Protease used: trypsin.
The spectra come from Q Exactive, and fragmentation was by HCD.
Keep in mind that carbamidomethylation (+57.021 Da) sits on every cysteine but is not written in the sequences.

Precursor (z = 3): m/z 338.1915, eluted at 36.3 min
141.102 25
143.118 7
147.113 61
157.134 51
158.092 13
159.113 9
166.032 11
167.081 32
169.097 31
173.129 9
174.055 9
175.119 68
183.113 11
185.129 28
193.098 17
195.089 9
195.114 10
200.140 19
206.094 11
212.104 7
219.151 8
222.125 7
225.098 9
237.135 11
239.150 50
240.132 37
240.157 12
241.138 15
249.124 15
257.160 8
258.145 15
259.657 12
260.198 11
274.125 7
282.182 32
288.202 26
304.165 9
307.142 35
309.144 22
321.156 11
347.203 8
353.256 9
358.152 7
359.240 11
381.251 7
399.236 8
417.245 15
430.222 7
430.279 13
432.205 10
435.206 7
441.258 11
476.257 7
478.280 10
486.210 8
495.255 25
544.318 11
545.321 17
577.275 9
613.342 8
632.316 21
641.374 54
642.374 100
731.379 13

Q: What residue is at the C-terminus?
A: Lysine, symbol K.

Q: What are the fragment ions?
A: 147.11 y1+, 495.26 y4+, 632.32 y5+, 731.38 y6+, 169.10 b2+, 282.18 b3+, 381.25 b4+, 259.66 b5++, 257.16 y2-H2O+, 258.15 y2-NH3+, 141.10 a2+, 353.26 a4+, 358.15 int HGY, 486.21 int HGYQ

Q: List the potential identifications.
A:
1. PALVHGYQK | very high

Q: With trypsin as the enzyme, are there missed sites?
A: There are none.

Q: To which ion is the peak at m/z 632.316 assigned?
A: Identity of m/z 632.316: y5+ - the last 5 residues (HGYQK), charge 1+.

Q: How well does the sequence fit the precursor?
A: Error +2.5 ppm vs. calculated m/z 338.1907.

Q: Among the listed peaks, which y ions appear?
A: y1, y4, y5 and y6.